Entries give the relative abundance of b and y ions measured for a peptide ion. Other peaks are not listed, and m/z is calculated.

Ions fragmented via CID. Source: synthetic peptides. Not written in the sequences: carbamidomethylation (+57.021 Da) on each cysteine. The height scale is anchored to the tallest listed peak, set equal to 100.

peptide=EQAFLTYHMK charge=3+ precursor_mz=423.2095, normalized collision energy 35
147.1128 = 1 <y1>, 208.1097 = 1 <y3 2+>, 258.1085 = 1 <b2>, 278.1533 = 1 <y2>, 289.6414 = 4 <y4 2+>, 329.1456 = 1 <b3>, 340.1653 = 46 <y5 2+>, 396.7073 = 100 <y6 2+>, 470.2415 = 89 <y7 2+>, 476.2140 = 1 <b4>
505.7600 = 58 <y8 2+>, 561.2579 = 1 <b9 2+>, 578.2755 = 1 <y4>, 589.2980 = 1 <b5>, 679.3232 = 2 <y5>, 690.3457 = 1 <b6>, 792.4073 = 1 <y6>

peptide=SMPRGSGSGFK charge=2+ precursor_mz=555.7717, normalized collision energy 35
219.0798 = 8 <b2>, 248.1317 = 1 <y5 2+>, 265.1312 = 1 <b5 2+>, 294.1812 = 7 <y2>, 308.6472 = 1 <b6 2+>, 316.1326 = 1 <b3>, 337.1580 = 1 <b7 2+>, 351.2027 = 7 <y3>, 398.2090 = 1 <y8 2+>, 409.1847 = 2 <b9 2+>
438.2347 = 45 <y4>, 446.7354 = 100 <y9 2+>, 472.2337 = 11 <b4>, 482.7189 = 6 <b10 2+>, 495.2562 = 5 <y5>, 512.2557 = 12 <y10 2+>, 529.2551 = 6 <b5>, 582.2882 = 3 <y6>, 616.2872 = 13 <b6>, 639.3097 = 14 <y7>
673.3086 = 5 <b7>, 760.3406 = 11 <b8>, 795.4108 = 2 <y8>, 817.3621 = 34 <b9>, 892.4636 = 56 <y9>, 964.4305 = 77 <b10>

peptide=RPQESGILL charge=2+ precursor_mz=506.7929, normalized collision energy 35
245.1860 = 19 <y2>, 254.1611 = 2 <b2>, 328.1616 = 1 <b6 2+>, 358.2700 = 1 <y3>, 382.2197 = 1 <b3>, 384.7036 = 9 <b7 2+>, 415.2915 = 1 <y4>, 441.2456 = 100 <b8 2+>, 511.2623 = 1 <b4>, 598.2944 = 1 <b5>
631.3661 = 1 <y6>, 655.3158 = 2 <b6>, 759.4247 = 1 <y7>, 768.3999 = 50 <b7>, 856.4775 = 1 <y8>, 881.4839 = 21 <b8>

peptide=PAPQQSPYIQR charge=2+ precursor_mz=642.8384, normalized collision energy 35
266.1499 = 1 <b3>, 303.1775 = 1 <y2>, 338.6925 = 1 <y5 2+>, 382.2085 = 1 <y6 2+>, 394.2085 = 1 <b4>, 416.2616 = 1 <y3>, 446.2378 = 1 <y7 2+>, 510.2671 = 1 <y8 2+>, 522.2671 = 1 <b5>, 558.7935 = 100 <y9 2+>
579.3250 = 1 <y4>, 594.3120 = 5 <y10 2+>, 609.2991 = 1 <b6>, 676.3777 = 6 <y5>, 706.3519 = 1 <b7>, 763.4097 = 8 <y6>, 869.4152 = 1 <b8>, 891.4683 = 9 <y7>, 982.4993 = 1 <b9>, 1019.5269 = 1 <y8>
1110.5579 = 1 <b10>, 1116.5796 = 4 <y9>, 1187.6167 = 1 <y10>

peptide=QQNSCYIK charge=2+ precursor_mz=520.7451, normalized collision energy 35
147.1128 = 6 <y1>, 257.1244 = 16 <b2>, 260.1969 = 26 <y2>, 292.1490 = 4 <y4 2+>, 335.6651 = 4 <y5 2+>, 371.1674 = 6 <b3>, 392.6866 = 100 <y6 2+>, 423.2602 = 55 <y3>, 456.7158 = 21 <y7 2+>, 458.1994 = 22 <b4>
583.2908 = 95 <y4>, 618.2300 = 3 <b5>, 670.3229 = 46 <y5>, 781.2933 = 4 <b6>, 784.3658 = 53 <y6>, 894.3774 = 15 <b7>, 912.4244 = 22 <y7>

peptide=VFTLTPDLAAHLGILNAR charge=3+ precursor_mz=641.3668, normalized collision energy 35
237.1452 = 1 <y4 2+>, 246.1561 = 1 <y2>, 247.1441 = 7 <b2>, 293.6872 = 1 <y5 2+>, 322.1979 = 1 <y6 2+>, 348.1918 = 4 <b3>, 360.1990 = 1 <y3>, 378.7400 = 1 <y7 2+>, 447.2694 = 1 <y8 2+>, 461.2758 = 2 <b4>
473.2831 = 2 <y4>, 482.7880 = 1 <y9 2+>, 518.3065 = 1 <y10 2+>, 562.3235 = 4 <b5>, 574.8486 = 11 <y11 2+>, 583.8138 = 1 <b11 2+>, 586.3671 = 1 <y5>, 632.3621 = 3 <y12 2+>, 643.3886 = 4 <y6>, 659.3763 = 1 <b6>
680.8884 = 54 <y13 2+>, 725.4086 = 1 <b14 2+>, 756.4727 = 3 <y7>, 774.4033 = 1 <b7>, 781.9507 = 1 <b15 2+>, 787.9543 = 10 <y15 2+>, 838.9722 = 100 <b16 2+>, 887.4873 = 1 <b8>, 893.5316 = 2 <y8>, 958.5244 = 1 <b9>
964.5687 = 1 <y9>, 1029.5615 = 1 <b10>, 1035.6058 = 1 <y10>, 1148.6898 = 1 <y11>, 1336.7260 = 1 <b13>, 1574.9012 = 1 <y15>

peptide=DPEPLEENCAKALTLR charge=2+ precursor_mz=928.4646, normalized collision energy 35
288.2030 = 1 <y2>, 342.1296 = 1 <b3>, 389.2507 = 1 <y3>, 439.1823 = 1 <b4>, 502.3347 = 1 <y4>, 523.7924 = 1 <y9 2+>, 552.2664 = 1 <b5>, 573.3719 = 2 <y5>, 588.3137 = 1 <y10 2+>, 652.8350 = 1 <y11 2+>
677.8008 = 1 <b12 2+>, 681.3090 = 1 <b6>, 701.4669 = 1 <y6>, 709.3770 = 1 <y12 2+>, 734.3428 = 1 <b13 2+>, 757.9034 = 36 <y13 2+>, 772.5040 = 1 <y7>, 810.3516 = 1 <b7>, 822.4247 = 5 <y14 2+>, 841.4087 = 1 <b15 2+>
870.9511 = 100 <y15 2+>, 924.3945 = 1 <b8>, 932.5346 = 1 <y8>, 1046.5775 = 3 <y9>, 1084.4252 = 1 <b9>, 1155.4623 = 1 <b10>, 1175.6201 = 3 <y10>, 1283.5573 = 1 <b11>, 1304.6627 = 2 <y11>, 1354.5944 = 1 <b12>
1417.7468 = 1 <y12>, 1467.6785 = 1 <b13>, 1514.7996 = 2 <y13>, 1568.7261 = 1 <b14>, 1643.8422 = 1 <y14>, 1681.8102 = 1 <b15>

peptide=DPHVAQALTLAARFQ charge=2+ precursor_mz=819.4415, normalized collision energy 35
294.1448 = 1 <y2>, 350.1459 = 1 <b3>, 360.1772 = 1 <b7 2+>, 416.7192 = 1 <b8 2+>, 449.2143 = 1 <b4>, 450.2459 = 4 <y3>, 460.2716 = 1 <y8 2+>, 467.2431 = 1 <b9 2+>, 495.7902 = 1 <y9 2+>, 520.2514 = 1 <b5>
521.2831 = 6 <y4>, 559.3036 = 1 <b11 2+>, 592.3202 = 8 <y5>, 595.3380 = 1 <y11 2+>, 648.3100 = 1 <b6>, 672.8727 = 11 <b13 2+>, 705.4042 = 5 <y6>, 713.4017 = 76 <y13 2+>, 719.3471 = 3 <b7>, 746.4070 = 27 <b14 2+>
761.9281 = 100 <y14 2+>, 806.4519 = 3 <y7>, 832.4312 = 2 <b8>, 919.5359 = 5 <y8>, 933.4789 = 2 <b9>, 990.5731 = 4 <y9>, 1046.5629 = 3 <b10>, 1117.6000 = 4 <b11>, 1118.6317 = 5 <y10>, 1188.6372 = 3 <b12>
1189.6688 = 13 <y11>, 1288.7372 = 3 <y12>, 1344.7383 = 2 <b13>, 1425.7961 = 1 <y13>, 1491.8066 = 1 <b14>

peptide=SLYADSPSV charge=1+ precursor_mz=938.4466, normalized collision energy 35
302.1711 = 13 <y3>, 364.1867 = 6 <b3>, 389.2031 = 14 <y4>, 435.2238 = 8 <b4>, 504.2300 = 12 <y5>, 550.2507 = 5 <b5>, 575.2672 = 13 <y6>, 637.2828 = 100 <b6>, 734.3356 = 7 <b7>, 738.3304 = 46 <y7>
821.3676 = 18 <b8>, 851.4146 = 1 <y8>

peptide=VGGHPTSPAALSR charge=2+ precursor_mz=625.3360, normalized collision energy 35
175.1190 = 1 <y1>, 214.1186 = 1 <b3>, 262.1510 = 2 <y2>, 275.1426 = 1 <b6 2+>, 351.1775 = 63 <b4>, 351.2007 = 63 <y7 2+>, 367.1850 = 1 <b8 2+>, 375.2350 = 3 <y3>, 402.7036 = 1 <b9 2+>, 438.2221 = 3 <b10 2+>
446.2722 = 2 <y4>, 448.2303 = 4 <b5>, 450.2509 = 2 <y9 2+>, 517.3093 = 1 <y5>, 518.7803 = 4 <y10 2+>, 549.2780 = 4 <b6>, 575.8018 = 2 <y12 2+>, 614.3621 = 16 <y6>, 636.3100 = 3 <b7>, 701.3940 = 8 <y7>
733.3628 = 1 <b8>, 802.4418 = 8 <y8>, 804.3999 = 5 <b9>, 875.4370 = 2 <b10>, 899.4945 = 100 <y9>, 988.5211 = 1 <b11>, 1036.5535 = 1 <y10>, 1075.5531 = 1 <b12>, 1093.5748 = 1 <y11>

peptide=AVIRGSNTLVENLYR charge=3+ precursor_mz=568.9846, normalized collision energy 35
169.5948 = 1 <y2 2+>, 171.1128 = 1 <b2>, 175.1190 = 6 <y1>, 220.6526 = 1 <b4 2+>, 226.1368 = 1 <y3 2+>, 249.1634 = 1 <b5 2+>, 283.1583 = 1 <y4 2+>, 284.1969 = 2 <b3>, 292.6794 = 1 <b6 2+>, 338.1823 = 40 <y2>
347.6796 = 6 <y5 2+>, 397.2138 = 33 <y6 2+>, 400.2247 = 16 <b8 2+>, 440.2980 = 5 <b4>, 451.2664 = 14 <y3>, 453.7558 = 9 <y7 2+>, 456.7667 = 77 <b9 2+>, 497.3195 = 31 <b5>, 504.2797 = 5 <y8 2+>, 506.3009 = 68 <b10 2+>
561.3011 = 4 <y9 2+>, 565.3093 = 6 <y4>, 584.3515 = 1 <b6>, 604.8171 = 4 <y10 2+>, 627.8437 = 15 <b12 2+>, 684.3857 = 51 <b13 2+>, 694.3519 = 85 <y5>, 698.3944 = 5 <b7>, 711.3784 = 4 <y12 2+>, 765.9174 = 28 <b14 2+>
767.9205 = 11 <y13 2+>, 793.4203 = 100 <y6>, 799.4421 = 29 <b8>, 817.4547 = 1 <y14 2+>, 906.5043 = 4 <y7>, 912.5261 = 32 <b9>, 1011.5945 = 5 <b10>, 1140.6372 = 1 <b11>, 1254.6801 = 1 <b12>